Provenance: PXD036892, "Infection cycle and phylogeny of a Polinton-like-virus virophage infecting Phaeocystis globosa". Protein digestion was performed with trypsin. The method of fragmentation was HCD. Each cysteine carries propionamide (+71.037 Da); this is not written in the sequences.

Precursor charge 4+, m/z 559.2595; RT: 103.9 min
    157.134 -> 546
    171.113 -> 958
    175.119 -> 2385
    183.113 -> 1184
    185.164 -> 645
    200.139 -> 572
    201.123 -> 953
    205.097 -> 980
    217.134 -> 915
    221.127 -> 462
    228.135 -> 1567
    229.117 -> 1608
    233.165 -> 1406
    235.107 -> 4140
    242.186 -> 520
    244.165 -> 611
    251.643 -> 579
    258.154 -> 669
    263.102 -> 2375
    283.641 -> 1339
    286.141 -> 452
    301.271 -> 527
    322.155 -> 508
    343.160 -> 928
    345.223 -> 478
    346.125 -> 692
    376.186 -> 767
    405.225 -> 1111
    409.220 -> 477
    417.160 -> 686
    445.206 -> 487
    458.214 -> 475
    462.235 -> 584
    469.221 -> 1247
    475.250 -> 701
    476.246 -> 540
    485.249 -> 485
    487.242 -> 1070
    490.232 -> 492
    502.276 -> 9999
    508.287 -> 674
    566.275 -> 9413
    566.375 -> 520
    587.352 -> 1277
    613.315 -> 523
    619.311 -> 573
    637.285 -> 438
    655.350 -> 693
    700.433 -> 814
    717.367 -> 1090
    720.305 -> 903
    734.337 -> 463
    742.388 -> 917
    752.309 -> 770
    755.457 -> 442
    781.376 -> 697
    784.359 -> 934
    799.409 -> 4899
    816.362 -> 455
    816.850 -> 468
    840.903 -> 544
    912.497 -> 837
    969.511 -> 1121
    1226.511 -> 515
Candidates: {"GGLDFLKDDENINSQPFM(ox)R, carrying a sodium ion in place of a proton (+21.982 Da) at an undetermined site": "probable, 90%"}
Peak labels: 175.119 is y1, 322.155 is y2, 469.221 is y3, 566.275 is y4, 283.641 is y4 2+, 781.376 is y6, 637.285 is y10 2+, 752.309 is y12 2+, 816.362 is y13 2+, 228.135 is b3, 343.160 is b4, 490.232 is b5, 1226.511 is b11, 258.154 is y2-CH4SO, 405.225 is y3-CH4SO, 502.276 is y4-CH4SO, 251.643 is y4-CH4SO 2+, 717.367 is y6-CH4SO, 784.359 is y13-CH4SO 2+, 200.139 is a3, 462.235 is a5, 286.141 is internal GLD, 376.186 is internal LDF